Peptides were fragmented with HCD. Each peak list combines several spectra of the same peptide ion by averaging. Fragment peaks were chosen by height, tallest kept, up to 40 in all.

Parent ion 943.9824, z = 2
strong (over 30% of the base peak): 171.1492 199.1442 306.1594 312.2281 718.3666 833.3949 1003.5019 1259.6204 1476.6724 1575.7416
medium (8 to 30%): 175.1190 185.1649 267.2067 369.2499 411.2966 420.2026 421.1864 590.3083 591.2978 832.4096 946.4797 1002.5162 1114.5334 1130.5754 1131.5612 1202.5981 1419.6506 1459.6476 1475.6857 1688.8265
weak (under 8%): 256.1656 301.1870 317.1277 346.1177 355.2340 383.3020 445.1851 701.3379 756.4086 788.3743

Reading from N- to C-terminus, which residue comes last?
Arginine, symbol R.

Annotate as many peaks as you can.
171.1492 a2, 175.1190 y1, 199.1442 b2, 306.1594 y2, 312.2281 b3, 317.1277 int. VGC[+57.0215], 346.1177 int. GC[+57.0215]GA, 369.2499 int. VIVG, 383.3020 a4, 411.2966 b4, 420.2026 y3, 590.3083 y5, 701.3379 y6-17, 718.3666 y6, 756.4086 b8, 788.3743 y15^2+, 833.3949 y7, 946.4797 y8, 1003.5019 y9, 1114.5334 y10-17, 1131.5612 y10, 1202.5981 y11, 1259.6204 y12, 1419.6506 y13, 1459.6476 y14-17, 1476.6724 y14, 1575.7416 y15, 1688.8265 y16

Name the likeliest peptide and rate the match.
1. VVIVGC[+57.0215]GAQGLN[+0.9840]QGLNMR (0.85)
2. VVIVGC[+57.0215]GAQGLNQGLN[+0.9840]MR (0.15)

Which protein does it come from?
Ketol-acid reductoisomerase (NADP(+)) (ilvC, P05793), residues 40 to 57.

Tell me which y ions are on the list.
y1, y2, y3, y5, y6, y7, y8, y9, y10, y11, y12, y13, y14, y15 and y16.

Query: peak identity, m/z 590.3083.
Identity of m/z 590.3083: y5 - the last 5 residues (GLNMR), charge 1+.

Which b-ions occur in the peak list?
b2, b3, b4 and b8.